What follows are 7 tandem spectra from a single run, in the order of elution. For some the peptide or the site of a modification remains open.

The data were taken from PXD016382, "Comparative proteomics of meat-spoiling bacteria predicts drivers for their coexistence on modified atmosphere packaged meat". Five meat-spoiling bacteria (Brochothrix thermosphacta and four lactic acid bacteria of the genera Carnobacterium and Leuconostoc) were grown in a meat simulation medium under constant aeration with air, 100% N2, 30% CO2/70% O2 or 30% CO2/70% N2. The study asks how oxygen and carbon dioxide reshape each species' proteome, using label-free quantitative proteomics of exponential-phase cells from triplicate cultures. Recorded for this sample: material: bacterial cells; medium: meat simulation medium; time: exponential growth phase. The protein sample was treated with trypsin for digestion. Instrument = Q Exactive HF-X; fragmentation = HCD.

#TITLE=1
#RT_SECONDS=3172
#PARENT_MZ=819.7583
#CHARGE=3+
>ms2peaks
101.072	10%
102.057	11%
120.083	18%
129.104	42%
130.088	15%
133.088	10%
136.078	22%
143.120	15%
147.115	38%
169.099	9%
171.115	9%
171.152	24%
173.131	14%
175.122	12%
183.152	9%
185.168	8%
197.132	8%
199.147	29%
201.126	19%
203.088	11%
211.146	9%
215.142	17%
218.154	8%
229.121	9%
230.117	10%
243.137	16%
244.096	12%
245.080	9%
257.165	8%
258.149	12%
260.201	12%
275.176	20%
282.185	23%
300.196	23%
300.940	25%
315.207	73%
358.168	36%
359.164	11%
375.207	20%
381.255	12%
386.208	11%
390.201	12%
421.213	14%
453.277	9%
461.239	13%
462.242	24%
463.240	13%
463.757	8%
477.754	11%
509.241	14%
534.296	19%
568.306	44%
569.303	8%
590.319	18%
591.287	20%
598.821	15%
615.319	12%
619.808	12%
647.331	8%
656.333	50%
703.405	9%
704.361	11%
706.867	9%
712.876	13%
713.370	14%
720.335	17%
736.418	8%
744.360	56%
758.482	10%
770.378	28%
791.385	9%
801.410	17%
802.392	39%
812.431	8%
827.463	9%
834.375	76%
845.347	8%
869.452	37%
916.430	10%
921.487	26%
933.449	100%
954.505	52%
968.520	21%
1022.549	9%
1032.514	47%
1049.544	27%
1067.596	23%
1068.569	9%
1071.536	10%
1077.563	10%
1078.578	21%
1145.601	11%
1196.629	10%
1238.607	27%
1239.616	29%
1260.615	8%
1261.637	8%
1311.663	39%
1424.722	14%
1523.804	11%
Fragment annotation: [(147.115, "y1"), (218.154, "y2"), (315.207, "y3"), (462.242, "y4"), (591.287, "y5"), (720.335, "y6"), (834.375, "y7"), (933.449, "y8"), (1032.514, "y9"), (1145.601, "y10"), (1260.615, "y11"), (921.487, "y16^2"), (257.165, "b2"), (386.208, "b3"), (615.319, "b5"), (744.360, "b6"), (421.213, "b7^2"), (954.505, "b8"), (477.754, "b8^2"), (1067.596, "b9"), (534.296, "b9^2"), (1196.629, "b10"), (598.821, "b10^2"), (1311.663, "b11"), (656.333, "b11^2"), (1424.722, "b12"), (712.876, "b12^2"), (1523.804, "b13"), (1071.536, "b18^2"), (129.104, "y1-H2O"), (130.088, "y1-NH3"), (201.126, "y2-NH3"), (770.378, "y7-CH4SO"), (869.452, "y8-CH4SO"), (916.430, "y8-NH3"), (968.520, "y9-CH4SO"), (647.331, "b11-H2O^2"), (704.361, "b12-NH3^2"), (169.099, "int PA"), (171.152, "int VV-CO"), (183.152, "int PL-CO"), (199.147, "int VV"), (211.146, "int PL"), (215.142, "int LE-CO"), (229.121, "int DL"), (230.117, "int TQ"), (243.137, "int LE"), (244.096, "int NE"), (245.080, "int ED"), (358.168, "int LED"), (453.277, "int EPLL"), (568.306, "int PLLED"), (101.072, "Imm-Q"), (102.057, "Imm-E")]
Candidates:
1) KQETQEPLLEDLVVNEEM[Oxidation]PAK with an M+1 precursor (confidence 99%)
PTMs: oxidation on M18 | Matched intensity: 66%

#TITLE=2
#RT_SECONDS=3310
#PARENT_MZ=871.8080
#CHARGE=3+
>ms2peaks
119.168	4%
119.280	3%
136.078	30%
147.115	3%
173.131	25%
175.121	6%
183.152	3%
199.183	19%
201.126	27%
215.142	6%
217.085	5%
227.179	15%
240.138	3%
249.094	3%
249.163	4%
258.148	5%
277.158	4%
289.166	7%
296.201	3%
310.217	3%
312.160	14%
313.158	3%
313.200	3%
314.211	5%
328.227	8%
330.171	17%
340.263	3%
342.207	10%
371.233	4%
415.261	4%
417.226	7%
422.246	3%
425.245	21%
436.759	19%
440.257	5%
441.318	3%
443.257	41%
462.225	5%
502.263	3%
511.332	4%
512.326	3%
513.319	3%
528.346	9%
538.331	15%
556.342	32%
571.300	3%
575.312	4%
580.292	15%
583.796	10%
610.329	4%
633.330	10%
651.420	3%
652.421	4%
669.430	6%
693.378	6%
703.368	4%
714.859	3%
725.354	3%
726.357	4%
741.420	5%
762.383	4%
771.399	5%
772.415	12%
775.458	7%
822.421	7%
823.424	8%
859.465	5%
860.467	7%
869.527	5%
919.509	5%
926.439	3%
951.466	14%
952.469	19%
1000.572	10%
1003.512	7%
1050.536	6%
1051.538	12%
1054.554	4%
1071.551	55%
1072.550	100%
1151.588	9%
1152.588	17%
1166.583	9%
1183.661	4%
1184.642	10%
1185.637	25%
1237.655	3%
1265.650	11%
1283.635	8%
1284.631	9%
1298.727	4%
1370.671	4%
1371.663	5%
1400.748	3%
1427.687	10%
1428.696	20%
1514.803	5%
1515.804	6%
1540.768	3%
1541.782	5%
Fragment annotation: [(175.121, "y1"), (775.458, "y6"), (436.759, "y7^2"), (1000.572, "y8"), (1003.512, "b9"), (502.263, "b9^2"), (1166.583, "b10"), (583.796, "b10^2"), (1265.650, "b11"), (633.330, "b11^2"), (714.859, "b12^2"), (771.399, "b13^2"), (1237.655, "a11"), (136.078, "Imm-Y")]
Candidates:
1) YMRPVVEAGYVYIAQPPLYQVR with an M+1 precursor (confidence 90%)
PTMs: none | Matched intensity: 14%

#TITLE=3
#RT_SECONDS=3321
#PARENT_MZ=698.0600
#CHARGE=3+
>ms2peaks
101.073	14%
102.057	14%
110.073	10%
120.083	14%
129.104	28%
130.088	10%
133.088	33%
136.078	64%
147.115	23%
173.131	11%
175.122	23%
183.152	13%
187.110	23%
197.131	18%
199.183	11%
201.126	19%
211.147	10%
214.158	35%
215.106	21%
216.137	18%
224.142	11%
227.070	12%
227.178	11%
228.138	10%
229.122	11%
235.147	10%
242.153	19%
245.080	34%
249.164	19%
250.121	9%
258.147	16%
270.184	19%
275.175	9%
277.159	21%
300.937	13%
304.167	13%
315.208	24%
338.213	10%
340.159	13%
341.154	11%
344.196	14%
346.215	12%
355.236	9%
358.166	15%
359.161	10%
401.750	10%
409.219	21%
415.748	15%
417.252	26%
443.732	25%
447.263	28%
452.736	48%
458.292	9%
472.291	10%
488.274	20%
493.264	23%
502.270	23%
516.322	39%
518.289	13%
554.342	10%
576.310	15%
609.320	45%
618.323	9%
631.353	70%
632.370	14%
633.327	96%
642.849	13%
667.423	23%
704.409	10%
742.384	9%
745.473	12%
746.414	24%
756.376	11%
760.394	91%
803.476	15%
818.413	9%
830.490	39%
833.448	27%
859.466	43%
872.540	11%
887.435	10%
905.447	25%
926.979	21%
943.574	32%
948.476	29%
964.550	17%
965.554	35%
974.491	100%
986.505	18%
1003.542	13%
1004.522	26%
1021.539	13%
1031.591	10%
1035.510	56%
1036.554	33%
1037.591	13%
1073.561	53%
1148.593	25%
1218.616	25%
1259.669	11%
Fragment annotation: [(147.115, "y1"), (275.175, "y2"), (346.215, "y3"), (447.263, "y4"), (576.310, "y5"), (633.327, "y6"), (746.414, "y7"), (833.448, "y8"), (948.476, "y9"), (1035.510, "y10"), (1148.593, "y11"), (216.137, "b2"), (344.196, "b3"), (554.342, "b5"), (667.423, "b6"), (830.490, "b7"), (415.748, "b7^2"), (943.574, "b8"), (472.291, "b8^2"), (129.104, "y1-H2O"), (130.088, "y1-NH3"), (258.147, "y2-NH3"), (359.161, "int GETA"), (101.073, "Imm-Q"), (102.057, "Imm-E"), (136.078, "Imm-Y")]
Candidates:
1) SKQPIIYILSDSIGETAQK with an M+1 precursor (confidence 99%)
PTMs: none | Matched intensity: 29%

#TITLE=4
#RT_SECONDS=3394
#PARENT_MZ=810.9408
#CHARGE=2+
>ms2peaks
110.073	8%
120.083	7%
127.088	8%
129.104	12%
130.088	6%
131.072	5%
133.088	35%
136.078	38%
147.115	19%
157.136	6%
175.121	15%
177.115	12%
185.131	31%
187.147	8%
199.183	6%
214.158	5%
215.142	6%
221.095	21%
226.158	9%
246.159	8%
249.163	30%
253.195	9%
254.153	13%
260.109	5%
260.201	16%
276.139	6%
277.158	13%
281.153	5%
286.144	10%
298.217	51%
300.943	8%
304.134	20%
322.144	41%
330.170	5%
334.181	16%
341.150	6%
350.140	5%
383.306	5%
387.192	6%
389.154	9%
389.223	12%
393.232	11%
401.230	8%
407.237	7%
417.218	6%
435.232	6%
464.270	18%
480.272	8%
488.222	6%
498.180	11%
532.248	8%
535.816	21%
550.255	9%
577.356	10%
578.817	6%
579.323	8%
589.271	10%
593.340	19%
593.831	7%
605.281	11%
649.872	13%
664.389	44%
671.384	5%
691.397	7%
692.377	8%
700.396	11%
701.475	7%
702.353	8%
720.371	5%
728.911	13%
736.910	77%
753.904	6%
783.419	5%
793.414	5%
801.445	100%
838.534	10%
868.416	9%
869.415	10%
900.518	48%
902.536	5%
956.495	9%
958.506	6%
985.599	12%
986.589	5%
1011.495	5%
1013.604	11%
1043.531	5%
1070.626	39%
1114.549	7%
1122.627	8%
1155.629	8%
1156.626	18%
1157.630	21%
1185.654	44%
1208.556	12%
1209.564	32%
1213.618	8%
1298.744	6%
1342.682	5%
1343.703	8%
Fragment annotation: [(175.121, "y1"), (246.159, "y2"), (393.232, "y3"), (464.270, "y4"), (577.356, "y5"), (664.389, "y6"), (801.445, "y7"), (401.230, "y7^2"), (900.518, "y8"), (1013.604, "y9"), (1070.626, "y10"), (535.816, "y10^2"), (1185.654, "y11"), (1298.744, "y12"), (649.872, "y12^2"), (700.396, "y13^2"), (728.911, "y14^2"), (221.095, "b2"), (322.144, "b3"), (435.232, "b4"), (550.255, "b5"), (720.371, "b7"), (956.495, "b9"), (1043.531, "b10"), (1156.626, "b11"), (578.817, "b11^2"), (691.397, "y13-H2O^2"), (304.134, "b3-H2O"), (417.218, "b4-H2O"), (532.248, "b5-H2O"), (589.271, "b6-H2O"), (702.353, "b7-H2O"), (407.237, "a4"), (157.136, "int IA-CO"), (185.131, "int IA"), (187.147, "int TI-CO"), (215.142, "int TI"), (286.144, "int IDG"), (330.170, "int TID"), (387.192, "int GTID"), (110.073, "Imm-H"), (120.083, "Imm-F"), (136.078, "Imm-Y"), (579.323, "b11^2 M+1"), (1157.630, "b11 M+1")]
Candidates:
1) YGTIDGLVHSIAFAR with an M+1 precursor (confidence 99%)
PTMs: none | Matched intensity: 54%

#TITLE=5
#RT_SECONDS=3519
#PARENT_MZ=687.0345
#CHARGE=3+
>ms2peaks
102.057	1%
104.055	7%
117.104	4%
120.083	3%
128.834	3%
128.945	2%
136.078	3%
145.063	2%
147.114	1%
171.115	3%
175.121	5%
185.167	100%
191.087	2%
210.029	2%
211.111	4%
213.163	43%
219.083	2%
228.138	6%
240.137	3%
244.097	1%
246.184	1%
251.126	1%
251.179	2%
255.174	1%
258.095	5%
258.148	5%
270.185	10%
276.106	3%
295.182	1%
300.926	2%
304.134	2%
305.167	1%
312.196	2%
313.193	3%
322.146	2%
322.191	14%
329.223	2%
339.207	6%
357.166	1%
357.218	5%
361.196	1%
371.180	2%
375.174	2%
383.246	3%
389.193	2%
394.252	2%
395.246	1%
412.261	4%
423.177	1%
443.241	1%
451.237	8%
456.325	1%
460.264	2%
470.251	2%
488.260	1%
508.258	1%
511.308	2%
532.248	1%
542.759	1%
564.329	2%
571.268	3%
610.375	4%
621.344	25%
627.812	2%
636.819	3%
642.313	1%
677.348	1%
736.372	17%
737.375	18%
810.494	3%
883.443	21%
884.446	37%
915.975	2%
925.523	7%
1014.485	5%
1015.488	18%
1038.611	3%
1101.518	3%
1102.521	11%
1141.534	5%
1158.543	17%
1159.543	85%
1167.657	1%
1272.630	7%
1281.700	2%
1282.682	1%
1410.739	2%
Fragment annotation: [(147.114, "y1"), (246.184, "y2"), (383.246, "y3"), (511.308, "y4"), (610.375, "y5"), (810.494, "y7"), (925.523, "y8"), (1038.611, "y9"), (1167.657, "y10"), (1281.700, "y11"), (1410.739, "y12"), (915.975, "y16^2"), (228.138, "b2"), (211.111, "b2-NH3"), (532.248, "b5-NH3"), (102.057, "Imm-E"), (136.078, "Imm-Y")]
Candidates:
1) VQGTYVENEIDSIVQHVK with an M+1 precursor (confidence 90%)
PTMs: none | Matched intensity: 7%

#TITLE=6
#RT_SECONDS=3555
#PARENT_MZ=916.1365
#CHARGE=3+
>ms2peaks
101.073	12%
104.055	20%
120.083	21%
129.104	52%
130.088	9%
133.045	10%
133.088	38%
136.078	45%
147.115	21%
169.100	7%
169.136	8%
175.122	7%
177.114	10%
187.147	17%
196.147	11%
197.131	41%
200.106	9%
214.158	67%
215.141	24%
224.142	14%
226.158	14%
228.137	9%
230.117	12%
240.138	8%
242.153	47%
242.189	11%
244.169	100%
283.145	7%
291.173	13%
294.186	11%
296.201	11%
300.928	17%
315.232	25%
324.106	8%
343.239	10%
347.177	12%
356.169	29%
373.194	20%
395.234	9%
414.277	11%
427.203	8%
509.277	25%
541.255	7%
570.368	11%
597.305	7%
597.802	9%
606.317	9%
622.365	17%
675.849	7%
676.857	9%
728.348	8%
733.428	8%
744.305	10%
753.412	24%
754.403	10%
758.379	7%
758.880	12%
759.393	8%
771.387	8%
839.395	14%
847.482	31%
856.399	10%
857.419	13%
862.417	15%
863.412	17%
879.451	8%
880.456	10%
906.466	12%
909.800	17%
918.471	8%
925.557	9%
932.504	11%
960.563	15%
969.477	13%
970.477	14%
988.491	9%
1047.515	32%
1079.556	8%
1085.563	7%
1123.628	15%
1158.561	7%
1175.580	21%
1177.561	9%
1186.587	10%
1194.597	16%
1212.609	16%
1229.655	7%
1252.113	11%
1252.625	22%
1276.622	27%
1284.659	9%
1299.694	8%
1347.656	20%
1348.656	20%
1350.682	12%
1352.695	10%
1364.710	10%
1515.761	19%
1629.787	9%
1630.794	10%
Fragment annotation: [(147.115, "y1"), (294.186, "y2"), (395.234, "y3"), (509.277, "y4"), (622.365, "y5"), (753.412, "y6"), (1047.515, "y8"), (1175.580, "y9"), (1276.622, "y10"), (1347.656, "y11"), (1515.761, "y13"), (758.379, "y13^2"), (1629.787, "y14"), (879.451, "y15^2"), (1186.587, "y21^2"), (1252.113, "y22^2"), (242.153, "b2"), (373.194, "b3"), (1229.655, "b11"), (129.104, "y1-H2O"), (130.088, "y1-NH3"), (1158.561, "y9-NH3"), (224.142, "b2-H2O"), (356.169, "b3-NH3"), (427.203, "b4-NH3"), (541.255, "b5-H2O"), (744.305, "b7-NH3"), (856.399, "b8-H2O"), (969.477, "b9-H2O"), (970.477, "b9-NH3"), (1212.609, "b11-NH3"), (606.317, "b11-H2O^2"), (906.466, "b17-NH3^2"), (101.073, "a1"), (214.158, "a2"), (909.800, "precursor-NH3^3"), (240.138, "int PAA"), (283.145, "int NPA"), (104.055, "Imm-M"), (120.083, "Imm-F"), (136.078, "Imm-Y"), (758.880, "y13^2 M+1"), (1252.625, "y22^2 M+1"), (1348.656, "y11 M+1"), (1630.794, "y14 M+1")]
Candidates:
1) QLMADDSILKNPAATQMYMLNTFK with an M+2 precursor (confidence 99%)
PTMs: none | Matched intensity: 51%

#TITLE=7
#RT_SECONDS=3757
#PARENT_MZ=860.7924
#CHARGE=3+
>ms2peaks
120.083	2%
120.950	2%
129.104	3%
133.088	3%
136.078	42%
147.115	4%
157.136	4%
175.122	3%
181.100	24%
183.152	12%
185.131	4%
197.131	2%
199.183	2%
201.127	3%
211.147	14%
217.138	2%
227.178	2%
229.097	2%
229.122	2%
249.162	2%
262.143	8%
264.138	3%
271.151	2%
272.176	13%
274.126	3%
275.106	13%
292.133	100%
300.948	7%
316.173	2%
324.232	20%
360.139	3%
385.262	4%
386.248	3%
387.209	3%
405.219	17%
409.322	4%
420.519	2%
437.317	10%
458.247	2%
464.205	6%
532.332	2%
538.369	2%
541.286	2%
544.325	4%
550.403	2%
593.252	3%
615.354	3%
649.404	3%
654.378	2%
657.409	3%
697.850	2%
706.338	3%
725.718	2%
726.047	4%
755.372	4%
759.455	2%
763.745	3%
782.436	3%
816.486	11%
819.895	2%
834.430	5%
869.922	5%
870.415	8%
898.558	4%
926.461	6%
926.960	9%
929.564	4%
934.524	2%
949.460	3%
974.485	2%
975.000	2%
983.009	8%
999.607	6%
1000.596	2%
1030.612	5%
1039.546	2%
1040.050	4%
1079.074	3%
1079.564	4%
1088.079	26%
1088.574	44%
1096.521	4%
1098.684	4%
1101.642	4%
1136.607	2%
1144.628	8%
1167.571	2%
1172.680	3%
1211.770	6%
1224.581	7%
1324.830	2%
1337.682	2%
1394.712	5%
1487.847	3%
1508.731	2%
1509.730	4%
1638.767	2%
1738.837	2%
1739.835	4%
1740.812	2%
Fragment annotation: [(147.115, "y1"), (262.143, "y2"), (464.205, "y4"), (593.252, "y5"), (706.338, "y6"), (834.430, "y7"), (949.460, "y8"), (1096.521, "y9"), (1167.571, "y10"), (1224.581, "y11"), (1337.682, "y12"), (1394.712, "y13"), (697.850, "y13^2"), (1508.731, "y14"), (1738.837, "y16"), (869.922, "y16^2"), (926.461, "y17^2"), (983.009, "y18^2"), (1039.546, "y19^2"), (1088.079, "y20^2"), (725.718, "y20^3"), (1144.628, "y21^2"), (292.133, "b2"), (405.219, "b3"), (615.354, "b5"), (129.104, "y1-H2O"), (974.485, "y18-NH3^2"), (1079.074, "y20-H2O^2"), (1079.564, "y20-NH3^2"), (274.126, "b2-H2O"), (275.106, "b2-NH3"), (387.209, "b3-H2O"), (264.138, "a2"), (183.152, "int LP-CO"), (199.183, "int IL-CO"), (211.147, "int LP"), (227.178, "int IL"), (324.232, "int LPI"), (437.317, "int LPIL"), (538.369, "int PILIT"), (120.083, "Imm-F"), (136.078, "Imm-Y"), (726.047, "y20^3 M+1"), (926.960, "y17^2 M+1"), (1040.050, "y19^2 M+1"), (1088.574, "y20^2 M+1"), (1509.730, "y14 M+1"), (1739.835, "y16 M+1")]
Candidates:
1) YQLPILITENGLGAFDKLESDDK with an M+1 precursor (confidence 50%)
2) YQLPILITEN[Deamidated]GLGAFDKLESDDK (confidence 45%)
Either deamidation, or the instrument picked a heavier isotope.